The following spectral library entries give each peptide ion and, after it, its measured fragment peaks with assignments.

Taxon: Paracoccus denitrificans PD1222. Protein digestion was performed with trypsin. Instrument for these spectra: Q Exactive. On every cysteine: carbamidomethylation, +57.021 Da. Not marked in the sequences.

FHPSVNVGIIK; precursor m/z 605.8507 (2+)
-----
- (951.511,2%) = b9
- (926.568,56%) = y9
- (879.500,3%)
- (838.418,2%) = b8
- (829.518,3%) = y8
- (780.449,3%)
- (779.896,3%)
- (744.372,3%)
- (742.467,3%)
- (701.420,2%)
- (686.865,2%)
- (674.345,2%)
- (667.378,6%)
- (650.352,3%)
- (649.368,2%)
- (643.428,2%)
- (639.383,3%)
- (629.361,4%)
- (554.294,3%) = PSVNVG internal
- (537.266,3%)
- (536.283,2%)
- (532.316,3%) = y10^2+
- (530.297,3%)
- (529.373,3%) = y5
- (523.314,2%) = y10-18^2+
- (519.258,2%)
- (513.304,3%)
- (497.268,5%)
- (492.758,2%)
- (469.276,2%)
- (463.788,4%) = y9^2+
- (459.258,2%)
- (430.303,8%) = y4
- (398.203,5%) = PSVN internal
- (384.225,3%) = NVGI internal
- (315.202,8%)
- (297.192,2%)
- (285.135,100%) = b2
- (268.108,37%)
- (260.197,5%) = y2
- (257.140,30%) = a2
- (256.165,4%)
- (241.145,2%)
- (228.134,2%)
- (212.119,10%)
- (211.145,2%)
- (201.124,2%)
- (185.092,2%) = PS internal
- (175.119,2%)
- (171.149,4%)
- (171.113,2%) = GI internal
- (169.097,3%)
- (166.061,28%)
- (159.113,3%)
- (157.097,10%)
- (147.113,11%) = y1
- (143.118,2%) = GI-28 internal
- (141.102,2%)
- (130.086,5%) = y1-17
- (129.103,15%) = y1-18
- (120.081,5%) = immonium F
- (110.072,19%) = immonium H
- (86.097,12%) = immonium L/I
- (84.082,6%) = immonium K-17
-----
Confidence: almost certain

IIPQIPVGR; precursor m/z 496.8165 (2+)
-----
- (766.458,75%) = y7
- (759.472,3%)
- (749.432,2%) = y7-17
- (729.386,2%)
- (701.395,4%)
- (669.405,19%) = y6
- (658.424,3%)
- (652.375,5%) = y6-17
- (630.321,8%)
- (571.392,3%)
- (541.346,45%) = y5
- (472.252,1%)
- (458.309,8%)
- (428.262,87%) = y4
- (411.236,5%) = y4-17
- (410.251,2%) = y4-18
- (383.732,71%) = y7^2+
- (375.219,16%) = y7-17^2+
- (368.233,2%)
- (339.203,28%) = IPQ internal
- (331.210,1%) = y3
- (326.201,3%)
- (311.206,3%)
- (271.176,2%) = y5^2+
- (242.150,1%) = QI internal
- (232.140,2%) = y2
- (227.175,15%) = b2
- (226.119,100%) = PQ internal
- (214.635,3%) = y4^2+
- (214.155,2%) = QI-28 internal
- (199.181,71%) = a2
- (198.124,10%) = PQ-28 internal
- (197.128,2%) = PV internal
- (175.119,8%) = y1
- (171.076,1%)
- (158.092,1%) = y1-17
- (115.087,10%)
- (112.087,2%) = immonium R-17
- (101.072,1%) = immonium Q
- (86.097,90%) = immonium L/I
- (74.061,5%)
- (72.082,15%) = immonium V
- (70.066,61%) = immonium P
- (69.071,2%)
-----
Confidence: almost certain

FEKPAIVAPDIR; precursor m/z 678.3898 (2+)
-----
- (951.563,66%) = y9
- (870.452,1%)
- (856.491,2%) = b8
- (854.514,6%) = y8
- (800.350,1%)
- (792.458,2%)
- (783.462,6%) = y7
- (762.989,1%)
- (686.380,1%) = b6
- (670.389,11%) = y6
- (661.294,16%)
- (660.313,5%)
- (644.267,2%)
- (643.291,1%)
- (642.298,2%)
- (618.288,2%)
- (571.319,7%) = y5
- (540.330,4%) = y10^2+
- (500.284,2%) = y4
- (490.766,7%)
- (483.256,2%) = y4-17
- (476.284,4%) = y9^2+
- (464.263,11%)
- (452.286,3%) = PAIVA internal
- (452.227,16%)
- (435.199,4%)
- (410.276,2%) = KPAI internal
- (400.242,1%)
- (390.163,4%)
- (361.185,4%)
- (343.162,2%)
- (288.203,48%) = y2
- (285.157,2%)
- (282.180,2%) = PAI internal
- (280.137,1%)
- (279.179,1%)
- (278.114,3%)
- (277.119,8%) = b2
- (272.135,2%)
- (262.119,2%)
- (258.144,1%) = EK internal
- (249.124,8%) = a2
- (243.134,2%)
- (240.134,14%) = EK-18 internal
- (228.134,1%)
- (227.102,5%)
- (215.138,2%)
- (213.159,2%) = IV internal
- (187.071,1%)
- (185.165,1%) = IV-28 internal
- (175.119,31%) = y1
- (169.097,5%) = PA internal
- (158.093,2%) = y1-17
- (157.109,2%) = y1-18
- (147.113,2%)
- (143.118,1%)
- (141.102,2%) = PA-28 internal
- (136.076,2%)
- (130.087,2%)
- (129.103,100%)
- (120.081,11%) = immonium F
- (112.087,1%) = immonium R-17
- (110.072,4%)
- (102.055,1%) = immonium E
-----
Confidence: almost certain